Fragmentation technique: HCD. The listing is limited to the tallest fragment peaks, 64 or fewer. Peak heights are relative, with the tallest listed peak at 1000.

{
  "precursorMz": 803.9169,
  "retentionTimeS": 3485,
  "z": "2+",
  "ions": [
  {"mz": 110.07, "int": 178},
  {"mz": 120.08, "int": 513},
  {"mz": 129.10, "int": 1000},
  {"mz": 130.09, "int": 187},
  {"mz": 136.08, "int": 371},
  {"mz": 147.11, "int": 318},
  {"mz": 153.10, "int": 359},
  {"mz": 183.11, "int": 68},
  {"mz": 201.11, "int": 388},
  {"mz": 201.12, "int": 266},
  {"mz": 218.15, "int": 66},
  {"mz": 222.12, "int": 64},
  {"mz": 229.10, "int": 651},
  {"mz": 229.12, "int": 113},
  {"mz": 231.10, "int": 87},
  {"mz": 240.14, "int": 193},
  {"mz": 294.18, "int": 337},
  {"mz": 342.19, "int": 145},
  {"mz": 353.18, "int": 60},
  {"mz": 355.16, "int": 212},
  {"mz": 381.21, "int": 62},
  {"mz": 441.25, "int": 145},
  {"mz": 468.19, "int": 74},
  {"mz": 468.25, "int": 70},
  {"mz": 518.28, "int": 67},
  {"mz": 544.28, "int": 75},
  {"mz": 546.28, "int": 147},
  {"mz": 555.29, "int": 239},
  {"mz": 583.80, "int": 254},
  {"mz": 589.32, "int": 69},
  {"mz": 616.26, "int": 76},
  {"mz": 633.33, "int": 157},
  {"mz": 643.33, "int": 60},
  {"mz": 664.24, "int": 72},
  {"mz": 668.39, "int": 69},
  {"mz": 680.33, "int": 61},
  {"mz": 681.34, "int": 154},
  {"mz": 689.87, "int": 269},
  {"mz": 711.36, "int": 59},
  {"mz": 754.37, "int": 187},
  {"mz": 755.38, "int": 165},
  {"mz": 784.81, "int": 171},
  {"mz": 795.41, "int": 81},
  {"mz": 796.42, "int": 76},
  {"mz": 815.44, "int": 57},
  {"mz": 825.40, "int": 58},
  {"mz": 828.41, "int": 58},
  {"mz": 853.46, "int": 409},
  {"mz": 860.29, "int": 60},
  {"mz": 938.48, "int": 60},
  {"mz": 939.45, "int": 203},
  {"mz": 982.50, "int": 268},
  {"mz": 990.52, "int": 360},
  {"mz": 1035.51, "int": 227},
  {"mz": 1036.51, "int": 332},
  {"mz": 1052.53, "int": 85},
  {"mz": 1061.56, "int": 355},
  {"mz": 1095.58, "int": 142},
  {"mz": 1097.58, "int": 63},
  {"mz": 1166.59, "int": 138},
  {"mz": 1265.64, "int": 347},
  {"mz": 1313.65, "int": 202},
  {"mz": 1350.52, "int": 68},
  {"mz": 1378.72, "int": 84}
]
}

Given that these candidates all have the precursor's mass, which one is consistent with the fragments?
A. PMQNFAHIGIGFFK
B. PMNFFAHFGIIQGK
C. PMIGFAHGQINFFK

C - PMIGFAHGQINFFK. Count the b and y ions that match: 12 for A, 5 for B and 23 for C.

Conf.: high
Fragment annotation: 110.07 -> immonium H, 120.08 -> immonium F, 129.10 -> y1-H2O+, 130.09 -> y1-NH3+, 147.11 -> y1+, 201.11 -> a2+, 229.10 -> b2+, 294.18 -> y2+, 342.19 -> b3+, 441.25 -> y3+, 518.28 -> a5+, 546.28 -> b5+, 555.29 -> y4+, 583.80 -> b11++, 633.33 -> y11++, 668.39 -> y5+, 689.87 -> y12++, 754.37 -> b7+, 755.38 -> y13++, 795.41 -> precursor-NH3++, 796.42 -> y6+, 853.46 -> y7+, 939.45 -> b9+, 990.52 -> y8+, 1035.51 -> b10-NH3+, 1052.53 -> b10+, 1061.56 -> y9+, 1166.59 -> b11+, 1265.64 -> y11+, 1313.65 -> b12+, 1378.72 -> y12+